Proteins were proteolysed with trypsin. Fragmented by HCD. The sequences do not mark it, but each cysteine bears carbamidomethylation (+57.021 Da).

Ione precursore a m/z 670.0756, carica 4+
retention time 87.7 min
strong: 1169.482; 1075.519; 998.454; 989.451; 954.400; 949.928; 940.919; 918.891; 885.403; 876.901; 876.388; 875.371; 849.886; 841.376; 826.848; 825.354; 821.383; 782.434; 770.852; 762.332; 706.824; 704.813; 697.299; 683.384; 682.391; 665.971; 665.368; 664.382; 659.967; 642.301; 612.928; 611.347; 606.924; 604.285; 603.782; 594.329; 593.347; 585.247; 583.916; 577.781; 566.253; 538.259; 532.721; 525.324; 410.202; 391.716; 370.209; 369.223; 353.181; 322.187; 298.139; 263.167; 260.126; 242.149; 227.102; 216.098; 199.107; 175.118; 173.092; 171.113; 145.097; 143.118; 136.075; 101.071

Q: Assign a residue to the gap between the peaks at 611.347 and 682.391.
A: The interval measures 71.044 and matches alanine (A), residue mass 71.037.

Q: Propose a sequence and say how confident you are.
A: QLQGLAAPEAGTQEEQEDQEPRPR, probability 0.99

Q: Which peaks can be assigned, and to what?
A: 885.403 -> y15++, 665.971 -> y17+++, 849.886 -> y14++, 227.102 -> int(PE), 998.454 -> y17++, 762.332 -> y12-NH3++, 199.107 -> int(PE-CO), 143.118 -> int(GL-CO), 642.301 -> y10++, 706.824 -> y11++, 949.928 -> y16++, 876.388 -> y15-H2O++, 682.391 -> b7+, 410.202 -> b4-NH3+, 611.347 -> b6+, 171.113 -> int(GL), 989.451 -> y17-H2O++, 525.324 -> y4+, 770.852 -> y12++, 298.139 -> int(APE), 242.149 -> b2+, 876.901 -> y15-NH3++, 665.368 -> b7-NH3+, 782.434 -> y6+, 101.071 -> a1+, 175.118 -> y1+, 391.716 -> y6++, 577.781 -> y9++, 821.383 -> y13++, 940.919 -> y16-H2O++, 263.167 -> y4++, 664.382 -> b7-H2O+, 353.181 -> b3-NH3+, 841.376 -> y14-NH3++, 593.347 -> b6-H2O+, 594.329 -> b6-NH3+, 370.209 -> b3+

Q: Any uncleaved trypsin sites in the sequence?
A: It has none.

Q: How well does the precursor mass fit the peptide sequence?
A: Taking 670.0758 as the calculated m/z, the error equals -0.2 ppm.

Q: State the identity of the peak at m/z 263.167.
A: What appears at m/z 263.167 is y4++, namely the last 4 residues (PRPR), charge 2+.

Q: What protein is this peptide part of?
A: Cytosolic endo-beta-N-acetylglucosaminidase (ENGASE, Q8NFI3), residues 19 to 42.